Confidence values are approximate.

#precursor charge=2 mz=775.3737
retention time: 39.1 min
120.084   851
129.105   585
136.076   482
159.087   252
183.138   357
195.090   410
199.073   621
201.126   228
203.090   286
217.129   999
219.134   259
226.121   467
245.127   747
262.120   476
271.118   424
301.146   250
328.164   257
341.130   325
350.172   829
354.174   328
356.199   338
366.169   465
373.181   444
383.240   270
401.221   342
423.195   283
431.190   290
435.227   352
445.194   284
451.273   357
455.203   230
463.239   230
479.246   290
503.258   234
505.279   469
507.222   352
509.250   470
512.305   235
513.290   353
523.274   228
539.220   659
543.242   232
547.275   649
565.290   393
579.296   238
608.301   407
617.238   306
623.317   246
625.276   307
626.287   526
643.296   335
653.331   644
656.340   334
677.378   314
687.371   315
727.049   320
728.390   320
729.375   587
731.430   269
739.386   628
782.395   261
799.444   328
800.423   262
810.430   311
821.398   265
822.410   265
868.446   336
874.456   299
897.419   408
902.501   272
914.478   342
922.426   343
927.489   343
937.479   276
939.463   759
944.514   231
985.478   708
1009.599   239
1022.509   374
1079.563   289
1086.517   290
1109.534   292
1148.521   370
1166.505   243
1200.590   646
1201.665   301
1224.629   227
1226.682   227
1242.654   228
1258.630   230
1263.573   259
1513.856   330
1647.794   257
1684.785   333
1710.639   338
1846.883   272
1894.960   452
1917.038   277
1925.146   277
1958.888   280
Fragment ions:
ion	m/z
y3	350.172
b10	939.463
b12	1200.590
b8	739.386
b2-NH3	199.073
b7	626.287
b4-H2O	366.169
b7-H2O	608.301
y11-H2O	1148.521
b10-NH3	922.426
b9	810.430
b11	1086.517
y12	1263.573
y11	1166.505
Candidates, best first:
#1 TNAPQGGLAEFNPFS | 0.99
Precursor error: +7.7 ppm; Share of listed intensity explained: 18%; Bond coverage: 8 of 14; Protein match: Secretory carrier-associated membrane protein 2 (SCAMP2, O15127); Residues whose order the peaks leave open: T1-A3, Q5-G7, P13-S15

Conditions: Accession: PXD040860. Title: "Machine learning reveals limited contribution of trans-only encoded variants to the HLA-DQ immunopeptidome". This sample is of Homo sapiens origin. The sample: run type: fraction series; strain: IHW09043; material: HLA-homozygous B lymphoblastoid cells; medium: RPMI with 15% fetal bovine serum and sodium pyruvate; extract: HLA-DQ-bound peptides (SPVL3 antibody affinity eluate); fraction: RP-HPLC fraction 25. The peptides were not produced by a protease digestion step. Spectrometer: TripleTOF 5600.